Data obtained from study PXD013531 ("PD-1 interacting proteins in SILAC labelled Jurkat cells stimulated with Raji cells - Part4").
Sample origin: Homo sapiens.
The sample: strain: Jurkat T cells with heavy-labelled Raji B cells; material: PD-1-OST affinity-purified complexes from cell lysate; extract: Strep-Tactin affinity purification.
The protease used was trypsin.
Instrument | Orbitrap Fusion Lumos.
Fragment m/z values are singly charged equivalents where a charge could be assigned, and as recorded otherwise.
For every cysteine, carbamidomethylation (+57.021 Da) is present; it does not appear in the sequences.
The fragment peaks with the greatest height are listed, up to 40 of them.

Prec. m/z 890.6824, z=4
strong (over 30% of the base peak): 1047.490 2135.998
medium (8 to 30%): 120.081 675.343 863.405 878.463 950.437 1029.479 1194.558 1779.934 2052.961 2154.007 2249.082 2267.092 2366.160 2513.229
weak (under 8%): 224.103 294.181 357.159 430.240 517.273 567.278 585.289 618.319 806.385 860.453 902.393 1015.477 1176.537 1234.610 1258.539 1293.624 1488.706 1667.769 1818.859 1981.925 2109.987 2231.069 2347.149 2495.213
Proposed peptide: EKTPEPPVPCVPEQTEYATIVFPSGMGTSSPAR (0.99)
Calculated mass: 3558.7011 Da
Error: -0.2 ppm
Explained intensity: 93%
Backbone bonds with an ion: 17 of 32
Organism: Homo sapiens
Neutral mass: 3558.700 Da
Order not shown by the fragments: E1-E5, P6-V8, P9-V11, P12-E16, S30-R33
Ions assigned: Imm-F (120.081); int PPV (294.181); int VPC (357.159); y4 (430.240); y5 (517.273); b5-H2O (567.278); b5 (585.289); y6 (618.319); y7 (675.343); y8 (806.385); b8-H2O (860.453); y9 (863.405); b8 (878.463); y10 (950.437); y11-H2O (1029.479); y11 (1047.490); y12-H2O (1176.537); y12 (1194.558); b11 (1234.610); y13 (1293.624); b16 (1818.859); b17 (1981.925); b18 (2052.961); b19-H2O (2135.998); b19 (2154.007); b20-H2O (2249.082); b20 (2267.092); b21 (2366.160); b22-H2O (2495.213); b22 (2513.229)